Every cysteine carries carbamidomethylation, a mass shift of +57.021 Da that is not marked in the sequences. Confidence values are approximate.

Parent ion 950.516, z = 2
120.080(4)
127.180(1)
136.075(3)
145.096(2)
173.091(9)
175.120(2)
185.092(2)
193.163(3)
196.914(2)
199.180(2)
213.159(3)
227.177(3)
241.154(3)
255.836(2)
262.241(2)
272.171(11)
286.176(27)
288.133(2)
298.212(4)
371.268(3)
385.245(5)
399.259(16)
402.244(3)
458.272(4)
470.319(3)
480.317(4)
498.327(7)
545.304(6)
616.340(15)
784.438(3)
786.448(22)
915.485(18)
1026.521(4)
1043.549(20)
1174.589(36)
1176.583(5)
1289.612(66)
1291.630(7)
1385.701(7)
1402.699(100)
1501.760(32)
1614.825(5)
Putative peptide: TALLVLDMQEGIASSVPR
Reliability: high
PTMs: none
Molecular formula: C82H142N22O27S
Observed mass: 1899.017 Da
Order not fixed by the main ion series: T1-A2, G11-I12, S15-V16
Matched peaks:
a2 145.096
b2 173.091
y1 175.120
LL-CO internal 199.180
LV internal 213.159
LL internal 227.177
y2 272.171
b3 286.176
ALL internal 298.212
b4 399.259
y4 458.272
b5-H2O 480.317
b5 498.327
y5 545.304
y6 616.340
y8 786.448
y9 915.485
y10-NH3 1026.521
y10 1043.549
y11 1174.589
y12 1289.612
y13 1402.699
y14 1501.760

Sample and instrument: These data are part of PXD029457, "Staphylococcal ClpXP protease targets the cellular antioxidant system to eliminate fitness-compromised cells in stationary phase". Species sampled: Staphylococcus aureus. Protease: trypsin. MS used: Orbitrap Fusion Lumos.